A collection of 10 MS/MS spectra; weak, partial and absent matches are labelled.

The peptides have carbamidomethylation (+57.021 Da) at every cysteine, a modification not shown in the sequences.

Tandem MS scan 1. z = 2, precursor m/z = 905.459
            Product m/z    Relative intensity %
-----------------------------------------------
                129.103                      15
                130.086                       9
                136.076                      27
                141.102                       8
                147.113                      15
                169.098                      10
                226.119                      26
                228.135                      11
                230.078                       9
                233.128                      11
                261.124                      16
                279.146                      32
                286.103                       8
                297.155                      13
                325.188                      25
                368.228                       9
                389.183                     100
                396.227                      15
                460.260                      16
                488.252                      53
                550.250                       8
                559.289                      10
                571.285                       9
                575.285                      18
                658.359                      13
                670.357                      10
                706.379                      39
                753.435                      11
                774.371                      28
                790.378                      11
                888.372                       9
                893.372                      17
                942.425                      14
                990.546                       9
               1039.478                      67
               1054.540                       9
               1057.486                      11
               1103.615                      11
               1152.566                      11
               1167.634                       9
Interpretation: APQVYVLPPPEEEMT[Dehydrated]K
Assignment confidence: 0.25
Lower-ranked matches: APQVYVLPPPE[Dehydrated]EEMTK (0.20); APQVYVLPPPEE[Dehydrated]EMTK (0.20); APQVYVLPPPEEE[Dehydrated]MTK (0.20)
Ion assignments (first sequence):
129.10 → y1-H2O
130.09 → y1-NH3
136.08 → immonium Y
141.10 → a2
147.11 → y1
169.10 → b2
279.15 → b3-H2O
297.16 → b3
325.19 → int PQV
368.23 → a4
396.23 → b4
488.25 → int PQVY
550.25 → int PPPEE
559.29 → b5
658.36 → b6
753.44 → b7-H2O
942.43 → y8
1039.48 → y9
1152.57 → y10

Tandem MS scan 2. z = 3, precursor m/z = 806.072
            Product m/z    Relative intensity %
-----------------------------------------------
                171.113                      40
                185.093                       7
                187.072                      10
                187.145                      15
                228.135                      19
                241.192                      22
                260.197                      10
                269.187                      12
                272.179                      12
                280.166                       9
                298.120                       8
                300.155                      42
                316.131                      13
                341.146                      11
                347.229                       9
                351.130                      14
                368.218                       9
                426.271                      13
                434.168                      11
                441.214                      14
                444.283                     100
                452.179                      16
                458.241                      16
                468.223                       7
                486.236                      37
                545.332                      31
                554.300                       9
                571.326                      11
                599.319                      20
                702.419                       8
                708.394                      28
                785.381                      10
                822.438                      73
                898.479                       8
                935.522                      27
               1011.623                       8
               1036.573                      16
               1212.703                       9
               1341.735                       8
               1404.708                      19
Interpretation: GLEWIGEINPD[Dehydrated]SSTINYTPSLK
Assignment confidence: 0.35
Lower-ranked matches: GLEWIGEINPDS[Dehydrated]STINYTPSLK (0.25); GLEWIGEINPDSS[Dehydrated]TINYTPSLK (0.25)
Ion assignments (first sequence):
171.11 → b2
185.09 → int PS
187.07 → int GE
228.14 → int IN
260.20 → y2
298.12 → int EW-H2O
300.16 → b3
316.13 → int EW
347.23 → y3
426.27 → y4-H2O
444.28 → y4
458.24 → a4
468.22 → b4-H2O
486.24 → b4
545.33 → y5
571.33 → a5
599.32 → b5
708.39 → y6
785.38 → b7
822.44 → y7
898.48 → b8
935.52 → y8
1036.57 → y9
1404.71 → y13

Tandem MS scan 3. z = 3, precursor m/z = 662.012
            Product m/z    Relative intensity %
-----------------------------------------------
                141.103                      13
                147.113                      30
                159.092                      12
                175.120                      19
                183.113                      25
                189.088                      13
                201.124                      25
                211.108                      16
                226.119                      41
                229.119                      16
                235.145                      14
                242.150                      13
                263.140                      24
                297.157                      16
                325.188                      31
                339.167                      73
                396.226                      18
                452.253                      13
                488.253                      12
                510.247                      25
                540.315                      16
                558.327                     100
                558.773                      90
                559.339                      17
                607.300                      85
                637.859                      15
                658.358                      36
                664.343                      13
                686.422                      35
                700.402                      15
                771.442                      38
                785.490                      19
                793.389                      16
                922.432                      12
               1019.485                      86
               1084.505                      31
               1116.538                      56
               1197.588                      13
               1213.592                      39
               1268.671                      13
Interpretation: APQVYVLPPPEEEMTK[Formyl]K
Assignment confidence: 0.85
Ion assignments:
141.10 → a2
147.11 → y1
226.12 → int PQ
297.16 → b3
396.23 → b4
488.25 → int PQVY
510.25 → y8²⁺
558.77 → y9²⁺
607.30 → y10²⁺
658.36 → b6
664.34 → y5
771.44 → b7
793.39 → y6
922.43 → y7
1019.49 → y8
1116.54 → y9
1213.59 → y10

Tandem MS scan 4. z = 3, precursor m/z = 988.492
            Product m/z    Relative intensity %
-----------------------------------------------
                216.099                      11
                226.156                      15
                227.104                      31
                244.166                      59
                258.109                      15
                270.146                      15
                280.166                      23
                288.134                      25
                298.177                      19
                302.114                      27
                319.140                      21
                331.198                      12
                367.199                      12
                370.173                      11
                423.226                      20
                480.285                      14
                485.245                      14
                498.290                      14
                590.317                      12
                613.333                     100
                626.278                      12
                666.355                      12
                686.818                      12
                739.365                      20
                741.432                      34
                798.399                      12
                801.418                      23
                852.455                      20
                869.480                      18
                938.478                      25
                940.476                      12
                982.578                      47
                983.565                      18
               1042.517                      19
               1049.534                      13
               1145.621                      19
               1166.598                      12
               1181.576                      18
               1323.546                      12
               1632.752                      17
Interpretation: SSQSIVHTN[Deamidated]GNTYLEWYLQKPGQSPK
Assignment confidence: 0.60
Lower-ranked matches: SSQSIVHTNGN[Deamidated]TYLEWYLQKPGQSPK (0.15)
Ion assignments (first sequence):
216.10 → int SQ
226.16 → y2-H2O
244.17 → y2
331.20 → y3
370.17 → int PGQS
485.25 → b5-H2O
613.33 → y6
666.36 → y11²⁺
686.82 → b13-H2O²⁺
739.37 → b7
741.43 → y7
852.46 → y8-NH3
869.48 → y8
982.58 → y9
1145.62 → y10
1181.58 → y20²⁺
1632.75 → b15

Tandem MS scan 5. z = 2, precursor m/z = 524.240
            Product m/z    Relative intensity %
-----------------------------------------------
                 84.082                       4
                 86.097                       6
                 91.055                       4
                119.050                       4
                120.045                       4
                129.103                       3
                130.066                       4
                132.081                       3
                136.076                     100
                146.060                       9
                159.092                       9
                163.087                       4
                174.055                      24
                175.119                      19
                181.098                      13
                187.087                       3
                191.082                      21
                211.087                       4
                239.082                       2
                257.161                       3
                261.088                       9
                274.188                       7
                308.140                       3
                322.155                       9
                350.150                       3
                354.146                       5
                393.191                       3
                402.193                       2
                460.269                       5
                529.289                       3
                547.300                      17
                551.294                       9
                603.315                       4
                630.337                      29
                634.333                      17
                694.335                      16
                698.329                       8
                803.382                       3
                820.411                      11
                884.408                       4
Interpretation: YW[Trp->Kynurenin]M[Oxidation]SWVR
Assignment confidence: 0.90
Ion assignments:
136.08 → immonium Y
159.09 → immonium W
175.12 → y1
257.16 → y2-NH3
274.19 → y2
354.15 → b2
460.27 → y3
529.29 → y4-H2O
547.30 → y4
630.34 → y5-CH4SO
694.34 → y5
820.41 → y6-CH4SO
884.41 → y6

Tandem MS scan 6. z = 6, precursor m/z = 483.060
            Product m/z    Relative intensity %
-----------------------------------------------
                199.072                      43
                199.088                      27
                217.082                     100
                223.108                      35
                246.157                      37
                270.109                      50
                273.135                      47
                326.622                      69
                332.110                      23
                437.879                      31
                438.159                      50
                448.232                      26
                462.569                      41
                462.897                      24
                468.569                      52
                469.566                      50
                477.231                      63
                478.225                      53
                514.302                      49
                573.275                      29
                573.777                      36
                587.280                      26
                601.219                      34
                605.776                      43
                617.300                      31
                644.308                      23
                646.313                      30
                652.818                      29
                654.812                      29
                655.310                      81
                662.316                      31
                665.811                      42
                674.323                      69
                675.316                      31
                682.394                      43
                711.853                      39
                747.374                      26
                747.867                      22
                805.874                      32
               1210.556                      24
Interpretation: none found

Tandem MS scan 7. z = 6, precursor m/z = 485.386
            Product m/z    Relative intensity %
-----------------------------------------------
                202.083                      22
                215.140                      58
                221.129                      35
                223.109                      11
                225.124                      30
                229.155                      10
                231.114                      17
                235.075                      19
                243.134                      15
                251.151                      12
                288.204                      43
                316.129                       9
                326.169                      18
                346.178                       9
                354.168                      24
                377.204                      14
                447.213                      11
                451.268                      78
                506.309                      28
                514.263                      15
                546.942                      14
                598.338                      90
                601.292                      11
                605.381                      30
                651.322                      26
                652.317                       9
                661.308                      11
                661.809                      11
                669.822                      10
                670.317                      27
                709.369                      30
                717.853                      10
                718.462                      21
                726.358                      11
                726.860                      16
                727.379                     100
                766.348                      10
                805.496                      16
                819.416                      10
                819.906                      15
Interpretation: SNWEAGN[Deamidated]TFTCSVLHEGLHN[Deamidated]HHTEK
Assignment confidence: 0.55
Lower-ranked matches: SNWEAGNTFTCSVLHEGLHN[Deamidated]HHTEK picked at isotope +1 (0.10); SN[Deamidated]WEAGNTFTCSVLHEGLHN[Deamidated]HHTEK (0.05)
Ion assignments (first sequence):
202.08 → b2
326.17 → y5²⁺
377.20 → y3
447.21 → y11³⁺
514.26 → y4
546.94 → y14³⁺
651.32 → y5
661.31 → y11-H2O²⁺
661.81 → y11-NH3²⁺
670.32 → y11²⁺
717.85 → y12-H2O²⁺
726.86 → y12²⁺
766.35 → y6
819.91 → y14²⁺

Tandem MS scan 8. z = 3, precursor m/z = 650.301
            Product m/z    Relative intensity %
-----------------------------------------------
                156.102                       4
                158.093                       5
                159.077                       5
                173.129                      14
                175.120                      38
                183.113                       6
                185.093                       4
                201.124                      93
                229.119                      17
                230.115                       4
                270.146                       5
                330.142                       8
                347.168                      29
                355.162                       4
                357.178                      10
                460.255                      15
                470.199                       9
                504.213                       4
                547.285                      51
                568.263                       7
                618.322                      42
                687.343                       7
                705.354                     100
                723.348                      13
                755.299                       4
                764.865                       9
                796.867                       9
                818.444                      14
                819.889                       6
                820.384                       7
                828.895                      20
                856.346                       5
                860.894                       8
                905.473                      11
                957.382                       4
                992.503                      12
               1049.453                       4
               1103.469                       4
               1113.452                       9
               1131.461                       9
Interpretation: no confident match

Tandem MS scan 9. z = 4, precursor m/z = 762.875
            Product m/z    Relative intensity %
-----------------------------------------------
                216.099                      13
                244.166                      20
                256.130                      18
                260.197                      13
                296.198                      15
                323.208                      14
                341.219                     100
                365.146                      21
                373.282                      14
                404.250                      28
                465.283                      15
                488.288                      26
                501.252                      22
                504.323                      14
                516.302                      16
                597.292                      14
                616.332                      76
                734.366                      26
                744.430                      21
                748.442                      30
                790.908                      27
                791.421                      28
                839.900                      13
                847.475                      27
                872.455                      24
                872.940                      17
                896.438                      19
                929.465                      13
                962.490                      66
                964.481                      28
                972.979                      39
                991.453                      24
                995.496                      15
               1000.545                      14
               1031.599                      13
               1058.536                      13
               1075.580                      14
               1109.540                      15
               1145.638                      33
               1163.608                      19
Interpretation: VTISCSASQGISNYLNW[Trp->Kynurenin]YQQKPDGTVK
Assignment confidence: 0.40
Ion assignments:
296.20 → b3-H2O
365.15 → int SNY
404.25 → y4
616.33 → y6
734.37 → y12²⁺
744.43 → y7
790.91 → y13²⁺
929.47 → y15²⁺
972.98 → y16²⁺
991.45 → b10
1000.55 → y9
1163.61 → y10

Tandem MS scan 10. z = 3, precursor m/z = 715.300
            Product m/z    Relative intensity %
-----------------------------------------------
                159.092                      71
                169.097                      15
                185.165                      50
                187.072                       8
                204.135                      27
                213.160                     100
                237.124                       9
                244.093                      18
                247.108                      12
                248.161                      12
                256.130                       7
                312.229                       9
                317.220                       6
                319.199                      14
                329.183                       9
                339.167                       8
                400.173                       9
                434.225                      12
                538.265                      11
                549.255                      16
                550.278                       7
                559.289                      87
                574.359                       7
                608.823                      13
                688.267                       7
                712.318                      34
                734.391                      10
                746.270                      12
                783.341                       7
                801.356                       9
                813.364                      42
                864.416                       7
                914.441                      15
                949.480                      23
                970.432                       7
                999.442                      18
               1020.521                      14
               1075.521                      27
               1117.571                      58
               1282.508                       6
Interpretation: QYANDNGVD[Dehydrated]GEWTYDDATK
Assignment confidence: 0.25
Lower-ranked matches: QYANDNGVDGE[Dehydrated]WTYDDATK (0.10)
Ion assignments (first sequence):
159.09 → immonium W
248.16 → y2
319.20 → y3
434.23 → y4
549.26 → y5
688.27 → b6-H2O
712.32 → y6
746.27 → b7-NH3
813.36 → y7
999.44 → y8

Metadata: enzyme=trypsin. Instrument: Q Exactive HF; fragmentation: HCD.